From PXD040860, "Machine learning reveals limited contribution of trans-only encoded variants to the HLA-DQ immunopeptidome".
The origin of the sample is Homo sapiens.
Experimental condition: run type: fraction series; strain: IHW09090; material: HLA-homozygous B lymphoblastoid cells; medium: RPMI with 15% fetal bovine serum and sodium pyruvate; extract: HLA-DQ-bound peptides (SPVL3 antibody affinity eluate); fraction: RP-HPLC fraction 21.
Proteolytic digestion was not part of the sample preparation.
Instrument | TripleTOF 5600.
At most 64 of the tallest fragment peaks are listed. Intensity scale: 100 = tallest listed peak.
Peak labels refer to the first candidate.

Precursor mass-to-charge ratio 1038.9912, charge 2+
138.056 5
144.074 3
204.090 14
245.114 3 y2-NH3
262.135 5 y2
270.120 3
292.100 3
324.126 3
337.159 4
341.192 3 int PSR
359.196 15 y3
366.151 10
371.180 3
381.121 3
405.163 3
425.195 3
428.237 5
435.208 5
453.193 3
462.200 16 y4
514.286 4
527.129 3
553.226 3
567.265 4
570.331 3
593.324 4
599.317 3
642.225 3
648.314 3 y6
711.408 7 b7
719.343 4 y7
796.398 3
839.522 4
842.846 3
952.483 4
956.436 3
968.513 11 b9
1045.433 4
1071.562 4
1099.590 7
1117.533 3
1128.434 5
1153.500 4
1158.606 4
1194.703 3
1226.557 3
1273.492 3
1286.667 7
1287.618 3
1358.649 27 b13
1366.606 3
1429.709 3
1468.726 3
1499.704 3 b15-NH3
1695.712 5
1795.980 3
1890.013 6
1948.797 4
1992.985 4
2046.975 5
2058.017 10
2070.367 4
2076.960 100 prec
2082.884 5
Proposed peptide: SPSRGLIQEMSGDASVCPDK (probable, 90%)
Modifications: none
Molecular formula: C84H141N25O32S2
Monoisotopic mass: 2075.9616 Da
Precursor error: +3.0 ppm
Cleavages seen: 7 of 19
Source protein: Semaphorin-4D (SEMA4D, Q92854)
Neutral mass: 2075.968 Da
Order taken from the database: S1-I7, Q8-E9, M10-D13, S15-V16, D19-K20